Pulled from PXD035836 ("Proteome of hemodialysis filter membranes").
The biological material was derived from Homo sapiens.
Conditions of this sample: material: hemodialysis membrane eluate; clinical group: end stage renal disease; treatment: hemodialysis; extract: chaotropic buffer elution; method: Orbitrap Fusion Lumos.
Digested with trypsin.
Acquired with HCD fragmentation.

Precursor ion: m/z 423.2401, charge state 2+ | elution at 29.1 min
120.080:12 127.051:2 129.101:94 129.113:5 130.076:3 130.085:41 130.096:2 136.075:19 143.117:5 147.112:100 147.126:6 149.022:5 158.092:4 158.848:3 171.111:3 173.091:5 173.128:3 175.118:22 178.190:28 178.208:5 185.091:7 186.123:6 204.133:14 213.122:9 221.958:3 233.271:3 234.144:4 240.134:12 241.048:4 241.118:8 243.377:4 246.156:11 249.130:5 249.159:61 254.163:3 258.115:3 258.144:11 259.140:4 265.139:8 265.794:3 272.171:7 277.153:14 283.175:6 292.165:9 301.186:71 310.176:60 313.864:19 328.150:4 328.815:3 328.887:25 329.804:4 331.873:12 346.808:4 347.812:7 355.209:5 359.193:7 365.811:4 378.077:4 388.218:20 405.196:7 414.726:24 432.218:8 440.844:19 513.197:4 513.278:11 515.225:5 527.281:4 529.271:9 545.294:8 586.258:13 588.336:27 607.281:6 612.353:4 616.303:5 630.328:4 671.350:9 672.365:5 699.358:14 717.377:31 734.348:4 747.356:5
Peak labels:
147.112,y1
204.133,y2
301.186,y3
388.218,y4
588.336,y6
717.377,y7
359.193,y7^2
258.144,b2
545.294,b5
699.358,b7
129.101,y1-18
130.085,y1-17
186.123,y2-18
283.175,y3-18
240.134,b2-18
241.118,b2-17
328.150,b3-17
527.281,b5-18
414.726,p-17^2
Candidate sequences:
1) KESLSPGK [0.99]
Molecular formula: C36H64N10O13
Monoisotopic mass: 844.4654 Da
Backbone bonds with an ion: 6 of 7
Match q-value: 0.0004
Residues the ladder does not order: S3-L4